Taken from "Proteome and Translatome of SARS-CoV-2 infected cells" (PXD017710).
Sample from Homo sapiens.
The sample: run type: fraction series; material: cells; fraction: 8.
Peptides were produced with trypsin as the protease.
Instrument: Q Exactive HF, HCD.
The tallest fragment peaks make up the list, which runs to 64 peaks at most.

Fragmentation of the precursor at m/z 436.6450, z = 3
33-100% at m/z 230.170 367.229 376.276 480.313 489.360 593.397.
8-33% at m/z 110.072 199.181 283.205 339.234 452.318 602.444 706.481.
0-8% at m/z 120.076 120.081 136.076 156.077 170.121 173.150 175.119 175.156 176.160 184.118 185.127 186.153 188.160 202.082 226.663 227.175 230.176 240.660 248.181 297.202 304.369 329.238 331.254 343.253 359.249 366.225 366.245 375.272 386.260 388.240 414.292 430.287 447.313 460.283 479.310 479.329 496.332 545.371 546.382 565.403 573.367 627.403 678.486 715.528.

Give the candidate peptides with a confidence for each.
1. [TMT6plex]-HLILLIK[TMT6plex], 99%

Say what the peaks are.
b1 at 367.229, b2 at 480.313, y1 at 376.276, intact tag at 230.170, y2 at 489.360, b3 at 593.397, y3 at 602.444, a1 at 339.234, int LI-CO at 199.181, a2 at 452.318, b4 at 706.481, Imm-H at 110.072, y4 at 715.528, a3 at 565.403, b2++ at 240.660, int LI at 227.175, b1++ at 184.118, b3++ at 297.202, y1-NH3 at 359.249, a4 at 678.486

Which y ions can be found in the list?
y1, y2, y3 and y4.